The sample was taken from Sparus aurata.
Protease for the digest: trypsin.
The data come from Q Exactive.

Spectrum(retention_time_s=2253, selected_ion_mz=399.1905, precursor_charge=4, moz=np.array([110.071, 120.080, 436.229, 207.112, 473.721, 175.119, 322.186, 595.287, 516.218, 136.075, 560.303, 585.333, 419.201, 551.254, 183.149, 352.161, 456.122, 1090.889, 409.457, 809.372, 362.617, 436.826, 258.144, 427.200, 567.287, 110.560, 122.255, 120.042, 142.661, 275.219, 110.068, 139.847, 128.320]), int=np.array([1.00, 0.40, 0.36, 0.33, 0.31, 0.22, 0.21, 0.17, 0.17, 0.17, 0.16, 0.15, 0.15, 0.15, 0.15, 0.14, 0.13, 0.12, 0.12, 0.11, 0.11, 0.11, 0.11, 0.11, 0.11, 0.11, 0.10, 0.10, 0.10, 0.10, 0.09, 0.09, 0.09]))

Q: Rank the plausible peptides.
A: HSEQIHVDPDNFR
Estimated probability: 99%

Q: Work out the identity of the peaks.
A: 110.071 -> immonium H | 120.080 -> immonium F | 175.119 -> y_1 | 322.186 -> y_2 | 352.161 -> internal HVD | 419.201 -> y_3-NH3 | 436.229 -> y_3 | 473.721 -> b_8++ | 551.254 -> y_4 | 567.287 -> a_5 | 595.287 -> b_5

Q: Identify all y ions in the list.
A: y1, y2, y3 and y4.

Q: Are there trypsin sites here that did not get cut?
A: None were missed.

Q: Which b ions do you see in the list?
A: b5 and b8.